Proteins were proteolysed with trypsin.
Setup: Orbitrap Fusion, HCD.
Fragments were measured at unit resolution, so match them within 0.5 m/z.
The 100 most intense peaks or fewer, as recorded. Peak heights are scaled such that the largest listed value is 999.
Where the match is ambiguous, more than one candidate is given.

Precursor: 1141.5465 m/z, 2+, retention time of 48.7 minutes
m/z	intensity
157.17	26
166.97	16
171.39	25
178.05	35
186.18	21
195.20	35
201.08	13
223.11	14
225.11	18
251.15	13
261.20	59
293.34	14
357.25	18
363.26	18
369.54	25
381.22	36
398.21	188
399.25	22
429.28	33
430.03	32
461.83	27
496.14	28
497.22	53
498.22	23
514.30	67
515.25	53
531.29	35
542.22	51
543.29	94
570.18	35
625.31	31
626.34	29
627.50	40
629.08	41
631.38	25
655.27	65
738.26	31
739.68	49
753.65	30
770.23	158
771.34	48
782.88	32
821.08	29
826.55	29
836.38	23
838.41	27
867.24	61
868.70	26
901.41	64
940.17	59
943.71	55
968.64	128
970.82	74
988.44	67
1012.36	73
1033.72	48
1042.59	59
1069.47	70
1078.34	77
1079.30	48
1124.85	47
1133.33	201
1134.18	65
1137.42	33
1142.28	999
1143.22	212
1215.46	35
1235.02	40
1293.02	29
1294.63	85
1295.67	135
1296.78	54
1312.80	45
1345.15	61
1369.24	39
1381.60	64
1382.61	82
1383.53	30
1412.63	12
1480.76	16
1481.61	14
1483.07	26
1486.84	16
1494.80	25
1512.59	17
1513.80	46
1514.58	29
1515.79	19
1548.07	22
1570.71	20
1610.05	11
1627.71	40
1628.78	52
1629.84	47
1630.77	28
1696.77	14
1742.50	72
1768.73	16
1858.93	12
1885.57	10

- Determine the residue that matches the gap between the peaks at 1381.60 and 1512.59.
  Gap: 130.99 | Match: methionine (M) | Residue mass: 131.04

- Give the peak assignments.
  398.21 -> y4+, 770.23 -> b7+, 543.29 -> b10++, 1294.63 -> y12+, 514.30 -> a5+, 988.44 -> b9+, 655.27 -> b6+, 1381.60 -> y13+, 901.41 -> b8+, 261.20 -> y3+, 497.22 -> y5+, 542.22 -> b5+, 771.34 -> b7+ 13C, 1627.71 -> y15+, 381.22 -> y4-NH3+, 625.31 -> y6+, 836.38 -> y8-NH3+, 498.22 -> y5+ 13C, 399.25 -> y4+ 13C, 186.18 -> y2-H2O+, 1512.59 -> y14+, 1768.73 -> b16-NH3+, 201.08 -> b2+, 1412.63 -> b13-NH3+

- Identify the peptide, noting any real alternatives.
  ISFGHIDMSPESQDLQVHGGK (99%)

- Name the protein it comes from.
  MGC82602 protein (MGC82602, Q6GPU5), residues 42 to 62 (not unique: other genes encoding it, 1).

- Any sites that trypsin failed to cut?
  No missed sites.

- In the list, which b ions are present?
  b2, b5, b6, b7, b8, b9 and b10.